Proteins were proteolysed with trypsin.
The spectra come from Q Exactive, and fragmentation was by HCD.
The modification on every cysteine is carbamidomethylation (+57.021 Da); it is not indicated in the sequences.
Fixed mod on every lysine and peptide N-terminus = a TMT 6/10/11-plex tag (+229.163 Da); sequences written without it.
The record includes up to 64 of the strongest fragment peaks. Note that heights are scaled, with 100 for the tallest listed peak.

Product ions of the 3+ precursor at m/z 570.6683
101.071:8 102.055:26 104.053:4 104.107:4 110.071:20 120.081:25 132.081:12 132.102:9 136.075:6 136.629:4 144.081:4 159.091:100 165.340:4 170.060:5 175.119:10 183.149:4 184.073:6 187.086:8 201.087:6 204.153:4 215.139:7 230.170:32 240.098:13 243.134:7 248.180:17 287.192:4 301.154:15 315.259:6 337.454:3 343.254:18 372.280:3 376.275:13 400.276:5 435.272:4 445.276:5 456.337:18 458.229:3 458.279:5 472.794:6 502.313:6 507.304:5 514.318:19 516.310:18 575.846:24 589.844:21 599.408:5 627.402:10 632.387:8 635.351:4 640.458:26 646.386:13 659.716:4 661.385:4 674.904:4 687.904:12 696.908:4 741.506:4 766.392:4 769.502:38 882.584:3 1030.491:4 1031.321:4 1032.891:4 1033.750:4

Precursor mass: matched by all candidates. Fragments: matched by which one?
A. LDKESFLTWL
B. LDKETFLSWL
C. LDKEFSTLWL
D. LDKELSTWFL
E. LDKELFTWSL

Answer: A

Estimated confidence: very strong
Fragment ions:
| m/z | ion |
|---|---|
| 159.091 | Imm-W |
| 230.170 | intact tag |
| 102.055 | Imm-E |
| 120.081 | Imm-F |
| 589.844 | b6^2+ |
| 516.310 | b5^2+ |
| 343.254 | b1 |
| 646.386 | b7^2+ |
| 687.904 | b8-H2O^2+ |
| 132.102 | y1 |
| 315.259 | a1 |
| 472.794 | b4^2+ |
| 507.304 | b5-H2O^2+ |
| 458.279 | b2 |
| 696.908 | b8^2+ |
Probable co-eluting peptide: GLNLWEMAEFLR (3+), giving y1 175.119, b2 400.276, y3 435.272, b3 514.318, b4 627.402, y5 635.351, y6 766.392